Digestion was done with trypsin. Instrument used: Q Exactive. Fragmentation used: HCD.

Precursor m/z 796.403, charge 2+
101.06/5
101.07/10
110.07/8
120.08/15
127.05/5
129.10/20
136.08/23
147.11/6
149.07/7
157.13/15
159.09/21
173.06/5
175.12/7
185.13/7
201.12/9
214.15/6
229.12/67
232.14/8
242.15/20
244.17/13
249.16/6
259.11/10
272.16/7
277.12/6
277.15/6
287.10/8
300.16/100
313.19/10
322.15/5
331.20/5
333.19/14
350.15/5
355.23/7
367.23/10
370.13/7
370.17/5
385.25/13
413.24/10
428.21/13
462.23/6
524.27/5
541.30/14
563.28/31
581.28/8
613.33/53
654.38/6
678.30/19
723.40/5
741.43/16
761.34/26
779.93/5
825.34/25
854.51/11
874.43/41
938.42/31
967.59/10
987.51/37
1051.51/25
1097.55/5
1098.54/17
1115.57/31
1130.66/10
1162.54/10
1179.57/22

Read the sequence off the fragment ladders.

Precursor record: m/z 796.403 | charge 2+ | neutral mass 1590.791 Da.

Start at 19.018 (water plus a proton) and follow the y series from the C-terminus:
y1 175.12: +156.10 = R
y2 232.14: +57.02 = G
y3 333.19: +101.05 = T
y4 462.23: +129.04 = E
y5 563.28: +101.05 = T
y6 678.30: +115.02 = D
y7 825.34: +147.04 = M(+15.99)
y8 938.42: +113.08 = L/I
y9 1051.51: +113.09 = L/I
y10 1179.57: +128.06 = Q
Between the last y ion and the whole peptide (MH+): 412.23 = a stretch of undetermined residues

b ladder as read from the N-terminus, with a proton (1.007) as the base:
b2 229.12: +228.11 = a gap, perhaps D + L/I, or E + V, or M + P
b3 300.16: +71.04 = A
b4 413.24: +113.08 = L/I
b5 541.30: +128.06 = Q
b6 654.38: +113.08 = L/I

Reading, N- to C-terminus: [gap 228.11]ALQLLM(+15.99)DTETGR (unresolved stretches are given as masses). I and L are not distinguished.

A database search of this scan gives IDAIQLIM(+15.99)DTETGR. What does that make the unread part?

228.11 Da is ID, whose residues add up to 228.111.
Total: 1590.792 Da calculated, 1590.791 Da from the precursor.

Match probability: 0.99
Peaks accounted for:
101.07 → imm(Q)
157.13 → int. AI-CO
175.12 → y1
185.13 → int. AI
201.12 → a2
214.15 → int. IQ-CO
229.12 → b2
232.14 → y2
242.15 → int. IQ
272.16 → a3
300.16 → b3
313.19 → int. AIQ
333.19 → y3
355.23 → int. IQL
385.25 → a4
413.24 → b4
428.21 → int. DAIQ
462.23 → y4
524.27 → b5-NH3
541.30 → b5
563.28 → y5
581.28 → y10-H2O^2+
654.38 → b6
678.30 → y6
761.34 → y7-CH4SO
825.34 → y7
874.43 → y8-CH4SO
938.42 → y8
987.51 → y9-CH4SO
1051.51 → y9
1115.57 → y10-CH4SO
1162.54 → y10-NH3
1179.57 → y10